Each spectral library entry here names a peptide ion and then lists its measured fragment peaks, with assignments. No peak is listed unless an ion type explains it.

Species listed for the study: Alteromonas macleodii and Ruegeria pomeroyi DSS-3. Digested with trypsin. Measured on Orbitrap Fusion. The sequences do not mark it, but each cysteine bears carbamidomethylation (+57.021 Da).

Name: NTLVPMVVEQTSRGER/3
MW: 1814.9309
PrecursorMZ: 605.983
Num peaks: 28
175.119 99 y(1)
188.103 111 a(2)
198.087 88 b(2)-H2O
201.105 80 int. PM-CO
215.139 26 int. TL
216.097 222 b(2)
229.100 132 int. PM
301.186 70 a(3)
311.171 152 b(3)-H2O
312.155 27 b(3)-NH3
328.168 94 int. VPM
329.181 176 b(3)
361.186 26 y(3)
417.214 30 y(7)++
427.237 26 int. VPMV
428.248 26 b(4)
531.269 30 y(9)++
580.804 68 y(10)++
646.324 59 y(11)++
685.845 40 y(12)-H2O++
686.340 81 y(12)-NH3++
694.849 999 y(12)++
744.384 224 y(13)++
800.926 196 y(14)++
816.395 25 y(7)-NH3
945.437 48 y(8)-NH3
1044.505 55 y(9)-NH3
1143.575 39 y(10)-NH3
Reliability: very strong, 99%